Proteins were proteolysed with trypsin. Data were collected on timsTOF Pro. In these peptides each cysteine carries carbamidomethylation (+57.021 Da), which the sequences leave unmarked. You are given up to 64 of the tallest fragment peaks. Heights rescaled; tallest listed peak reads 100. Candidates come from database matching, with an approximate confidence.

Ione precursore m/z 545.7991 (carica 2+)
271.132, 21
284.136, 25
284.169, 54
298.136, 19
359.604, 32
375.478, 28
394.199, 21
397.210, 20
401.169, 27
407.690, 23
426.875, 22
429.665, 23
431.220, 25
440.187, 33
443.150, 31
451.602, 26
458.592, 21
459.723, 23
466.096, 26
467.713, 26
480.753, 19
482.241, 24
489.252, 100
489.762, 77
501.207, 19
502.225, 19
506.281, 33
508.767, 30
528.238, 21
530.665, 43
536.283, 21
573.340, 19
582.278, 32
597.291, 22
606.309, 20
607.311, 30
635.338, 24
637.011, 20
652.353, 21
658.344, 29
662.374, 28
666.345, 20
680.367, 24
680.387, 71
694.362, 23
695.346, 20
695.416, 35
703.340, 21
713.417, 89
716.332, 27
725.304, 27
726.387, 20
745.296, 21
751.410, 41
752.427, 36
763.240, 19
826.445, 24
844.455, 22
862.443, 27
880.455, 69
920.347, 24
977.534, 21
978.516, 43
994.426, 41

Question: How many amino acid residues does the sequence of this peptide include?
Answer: A total of 9 residues.

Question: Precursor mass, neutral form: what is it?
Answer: 1089.584 Da = 2 × (m/z − 1.00728).

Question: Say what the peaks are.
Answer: [(284.169, "y2"), (680.387, "y5"), (751.410, "y6"), (880.455, "y7"), (977.534, "y8"), (489.252, "y8²⁺"), (694.362, "b6"), (862.443, "y7-H2O"), (480.753, "y8-NH3²⁺")]

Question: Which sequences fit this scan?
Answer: LPEAPWIHK
P(correct): 99%

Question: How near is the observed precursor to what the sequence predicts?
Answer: The expected m/z is 545.8058, making the error -12.3 ppm.

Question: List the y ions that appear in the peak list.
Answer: y2, y5, y6, y7 and y8.